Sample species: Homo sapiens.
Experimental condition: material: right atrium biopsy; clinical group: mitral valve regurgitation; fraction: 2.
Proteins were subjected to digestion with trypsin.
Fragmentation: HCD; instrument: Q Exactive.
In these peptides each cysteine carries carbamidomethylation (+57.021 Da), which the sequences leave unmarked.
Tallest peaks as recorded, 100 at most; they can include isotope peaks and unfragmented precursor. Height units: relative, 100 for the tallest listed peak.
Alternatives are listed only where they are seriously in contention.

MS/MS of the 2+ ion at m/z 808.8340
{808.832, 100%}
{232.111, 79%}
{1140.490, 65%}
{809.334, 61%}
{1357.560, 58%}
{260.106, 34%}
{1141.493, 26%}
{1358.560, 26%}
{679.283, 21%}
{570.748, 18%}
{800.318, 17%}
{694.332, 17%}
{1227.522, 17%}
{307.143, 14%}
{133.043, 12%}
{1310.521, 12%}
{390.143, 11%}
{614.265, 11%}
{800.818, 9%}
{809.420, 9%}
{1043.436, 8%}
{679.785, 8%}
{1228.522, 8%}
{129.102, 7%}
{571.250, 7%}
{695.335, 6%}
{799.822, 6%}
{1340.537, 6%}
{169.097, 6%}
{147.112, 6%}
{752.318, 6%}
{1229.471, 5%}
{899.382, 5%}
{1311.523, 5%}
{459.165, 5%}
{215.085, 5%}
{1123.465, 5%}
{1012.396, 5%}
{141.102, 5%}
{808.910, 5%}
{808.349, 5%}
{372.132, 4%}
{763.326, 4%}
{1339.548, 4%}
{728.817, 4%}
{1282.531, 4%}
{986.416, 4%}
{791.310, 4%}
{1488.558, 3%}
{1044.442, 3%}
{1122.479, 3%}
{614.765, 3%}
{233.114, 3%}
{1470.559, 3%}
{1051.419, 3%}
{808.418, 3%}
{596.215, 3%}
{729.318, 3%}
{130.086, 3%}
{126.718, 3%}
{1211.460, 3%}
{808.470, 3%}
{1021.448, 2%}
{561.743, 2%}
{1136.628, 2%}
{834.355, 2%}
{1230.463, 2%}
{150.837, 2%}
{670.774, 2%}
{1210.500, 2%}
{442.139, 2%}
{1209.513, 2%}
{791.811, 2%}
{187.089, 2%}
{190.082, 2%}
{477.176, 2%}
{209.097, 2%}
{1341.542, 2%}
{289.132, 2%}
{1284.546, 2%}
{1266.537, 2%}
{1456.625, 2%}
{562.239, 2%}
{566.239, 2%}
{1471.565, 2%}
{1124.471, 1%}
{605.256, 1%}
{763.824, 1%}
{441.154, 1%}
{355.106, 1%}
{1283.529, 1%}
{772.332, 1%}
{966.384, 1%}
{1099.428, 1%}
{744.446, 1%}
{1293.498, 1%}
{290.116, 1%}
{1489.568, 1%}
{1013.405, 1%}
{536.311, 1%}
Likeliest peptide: not identified
Precursor neutral mass: 1615.653 Da